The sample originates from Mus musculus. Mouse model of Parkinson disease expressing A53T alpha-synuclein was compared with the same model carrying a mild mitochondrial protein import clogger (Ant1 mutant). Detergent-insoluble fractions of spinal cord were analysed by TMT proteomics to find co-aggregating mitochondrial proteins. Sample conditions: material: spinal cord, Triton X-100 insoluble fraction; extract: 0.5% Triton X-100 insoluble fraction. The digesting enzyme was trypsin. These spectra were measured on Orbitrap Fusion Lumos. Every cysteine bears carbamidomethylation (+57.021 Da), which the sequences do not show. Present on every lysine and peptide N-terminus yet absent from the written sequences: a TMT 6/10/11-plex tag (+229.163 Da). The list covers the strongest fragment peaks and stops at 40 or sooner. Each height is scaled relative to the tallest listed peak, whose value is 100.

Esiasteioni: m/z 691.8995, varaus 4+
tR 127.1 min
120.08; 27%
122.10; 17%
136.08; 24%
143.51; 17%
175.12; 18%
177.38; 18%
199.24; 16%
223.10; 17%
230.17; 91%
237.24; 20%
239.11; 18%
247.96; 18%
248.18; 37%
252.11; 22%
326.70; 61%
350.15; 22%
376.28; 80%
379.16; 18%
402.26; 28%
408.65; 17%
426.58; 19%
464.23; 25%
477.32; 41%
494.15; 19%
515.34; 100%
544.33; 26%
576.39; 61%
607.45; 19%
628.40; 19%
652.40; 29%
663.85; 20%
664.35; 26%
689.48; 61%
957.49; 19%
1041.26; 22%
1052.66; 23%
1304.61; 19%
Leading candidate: TALHLATEMEELGLVTHLVTK [90%]
Formula: C118[13C]8H212N28[15N]2O36S
Backbone bonds with an ion: 8 of 20
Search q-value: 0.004
Source protein: Nuclear factor NF-kappa-B p100 subunit (Nfkb2, Q9WTK5)
Position in protein: 636-656
Species: Mus musculus
Observed mass: 2763.569 Da
Order not shown by the fragments: T1-A2, L5-E10, E11-H17
Peak labels:
120.08; 27% = ?
122.10; 17% = ?
136.08; 24% = ?
143.51; 17% = ?
175.12; 18% = ?
177.38; 18% = ?
199.24; 16% = ?
223.10; 17% = ?
230.17; 91% = whole tag
237.24; 20% = ?
239.11; 18% = internal TH
247.96; 18% = ?
248.18; 37% = ?
252.11; 22% = ?
326.70; 61% = b4^2
350.15; 22% = ?
376.28; 80% = y1
379.16; 18% = ?
402.26; 28% = b2
408.65; 17% = ?
426.58; 19% = ?
464.23; 25% = ?
477.32; 41% = y2
494.15; 19% = ?
515.34; 100% = b3
544.33; 26% = ?
576.39; 61% = y3
607.45; 19% = ?
628.40; 19% = ?
652.40; 29% = b4
663.85; 20% = b10^2
664.35; 26% = b10^2 13C
689.48; 61% = y4
957.49; 19% = ?
1041.26; 22% = ?
1052.66; 23% = ?
1304.61; 19% = ?